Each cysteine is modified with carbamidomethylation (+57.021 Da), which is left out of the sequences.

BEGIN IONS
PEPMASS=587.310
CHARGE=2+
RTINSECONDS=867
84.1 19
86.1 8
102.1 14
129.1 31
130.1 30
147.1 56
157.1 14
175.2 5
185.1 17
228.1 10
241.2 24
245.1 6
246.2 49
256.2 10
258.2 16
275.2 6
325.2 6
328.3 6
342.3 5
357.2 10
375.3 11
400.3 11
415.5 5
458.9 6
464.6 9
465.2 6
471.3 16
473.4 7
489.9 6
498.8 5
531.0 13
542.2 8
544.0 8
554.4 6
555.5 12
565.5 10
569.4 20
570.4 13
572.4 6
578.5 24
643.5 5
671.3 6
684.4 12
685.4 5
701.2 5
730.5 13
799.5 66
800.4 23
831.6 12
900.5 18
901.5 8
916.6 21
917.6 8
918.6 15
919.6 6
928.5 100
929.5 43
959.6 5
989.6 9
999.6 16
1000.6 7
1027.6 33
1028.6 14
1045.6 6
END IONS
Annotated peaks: y1 +K 147.1; y3 +AG 275.2; y5 +PV 471.3; y6 +T 572.4; y7 +A 643.5; y8 +S 730.5; y9 +T 831.6; y10 +S 918.6; y11 +A 989.6; y12++ +P 544.0; b2 +SP 185.1; b3 +A 256.2; b12 1027.6; y1-H2O 129.1; y3-NH3 258.2; y4-NH3 357.2; y6-H2O 554.4; y10-H2O 900.5; b4-H2O 325.2; a2 157.1; a3 228.1; a12 999.6; p-H2O++ 578.5; y10 iso1 919.6; b12 iso1 1028.6
Match: SPASTSATPVAGK, 99%
Mods: none
Calculated monoisotopic mass: 1172.6037 Da
Intensity explained: 38%
Cleavages seen: 10 of 12
Neutral mass: 1172.605 Da

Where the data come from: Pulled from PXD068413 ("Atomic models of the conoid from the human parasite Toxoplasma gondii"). The sample was prepared from Toxoplasma gondii. Digestion protease: trypsin. These spectra were measured on Orbitrap Eclipse. MS2 resolution: low (0.5 m/z tolerance).